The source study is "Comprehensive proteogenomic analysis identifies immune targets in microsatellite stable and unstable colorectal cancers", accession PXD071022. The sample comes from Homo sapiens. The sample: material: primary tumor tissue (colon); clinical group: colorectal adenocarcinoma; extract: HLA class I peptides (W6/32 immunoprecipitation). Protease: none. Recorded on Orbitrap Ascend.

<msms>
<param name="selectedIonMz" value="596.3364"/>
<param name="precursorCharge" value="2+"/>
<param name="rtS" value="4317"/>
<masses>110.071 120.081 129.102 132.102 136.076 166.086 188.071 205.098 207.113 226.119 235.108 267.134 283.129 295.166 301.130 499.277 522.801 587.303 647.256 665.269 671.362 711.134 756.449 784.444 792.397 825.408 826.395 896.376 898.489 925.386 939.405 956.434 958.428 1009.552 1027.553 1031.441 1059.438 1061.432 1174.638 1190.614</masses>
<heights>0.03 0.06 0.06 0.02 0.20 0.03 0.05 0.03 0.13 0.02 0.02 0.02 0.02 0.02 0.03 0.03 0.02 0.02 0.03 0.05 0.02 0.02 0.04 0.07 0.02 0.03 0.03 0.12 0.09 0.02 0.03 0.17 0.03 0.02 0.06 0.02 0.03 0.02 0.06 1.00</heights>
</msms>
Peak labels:
166.09  y1
671.36  b5
784.44  b6
898.49  b7
1009.55  b8-17
756.45  a6
120.08  imm F
Peptide call: ISRQWLNKF
Match probability: 90%
Runners-up: nothing close
Chemical formula: C56H86N16O13; Theoretical neutral mass: 1190.6560 Da; Precursor mass error: +1.9 ppm; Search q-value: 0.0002; Organism: Homo sapiens; Precursor neutral mass: 1190.658 Da